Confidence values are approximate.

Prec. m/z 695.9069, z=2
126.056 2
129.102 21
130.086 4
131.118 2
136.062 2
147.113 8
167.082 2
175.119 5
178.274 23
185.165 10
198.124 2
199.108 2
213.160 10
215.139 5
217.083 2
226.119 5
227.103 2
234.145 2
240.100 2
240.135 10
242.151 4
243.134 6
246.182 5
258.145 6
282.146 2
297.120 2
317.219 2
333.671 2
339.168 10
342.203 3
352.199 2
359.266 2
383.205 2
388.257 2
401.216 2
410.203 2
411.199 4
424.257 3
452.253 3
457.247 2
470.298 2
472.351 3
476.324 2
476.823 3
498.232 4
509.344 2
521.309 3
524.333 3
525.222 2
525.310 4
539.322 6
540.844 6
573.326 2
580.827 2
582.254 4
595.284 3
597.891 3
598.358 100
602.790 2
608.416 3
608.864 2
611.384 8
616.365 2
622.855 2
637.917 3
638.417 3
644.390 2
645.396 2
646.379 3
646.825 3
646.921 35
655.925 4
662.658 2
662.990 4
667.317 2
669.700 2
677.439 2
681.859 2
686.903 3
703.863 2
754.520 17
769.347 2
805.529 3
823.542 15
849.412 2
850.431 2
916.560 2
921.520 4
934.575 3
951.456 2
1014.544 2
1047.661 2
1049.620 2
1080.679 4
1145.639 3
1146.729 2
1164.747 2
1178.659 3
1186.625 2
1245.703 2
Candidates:
  VLEKS[Phospho]PGKLLVK: 99%
PTMs: phosphorylation on S5; Elemental formula: C61H112N15O19P; Share of listed intensity explained: 40%; Bonds covered: 9 of 11
Assigned peaks: 129.102 (y1-H2O), 130.086 (y1-NH3), 147.113 (y1), 185.165 (a2), 213.160 (b2), 246.182 (y2), 342.203 (b3), 359.266 (y3), 470.298 (b4), 472.351 (y4), 476.324 (y9-H3PO4++), 476.823 (y9-H3PO4++ isotope), 509.344 (PGKLL internal), 524.333 (b10-H3PO4++), 525.310 (y9++), 539.322 (b5-H3PO4), 540.844 (y10-H3PO4++), 573.326 (b10++), 580.827 (y10-H2O++), 608.416 (PGKLLV internal), 622.855 (b11++), 646.379 (y11++), 646.921 (precursor-H3PO4++), 686.903 (precursor-H2O++), 754.520 (y7), 823.542 (y8-H3PO4), 921.520 (y8), 934.575 (b9-H3PO4), 1014.544 (b9-H2O), 1047.661 (b10-H3PO4), 1049.620 (y9), 1080.679 (y10-H3PO4), 1145.639 (b10), 1146.729 (b11-H3PO4), 1178.659 (y10)

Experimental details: The study's record names Saccharomyces cerevisiae and Homo sapiens. Sample conditions: extract: phosphopeptides (Fe(III)-IMAC enrichment). Note that the instrument was Orbitrap Fusion Lumos.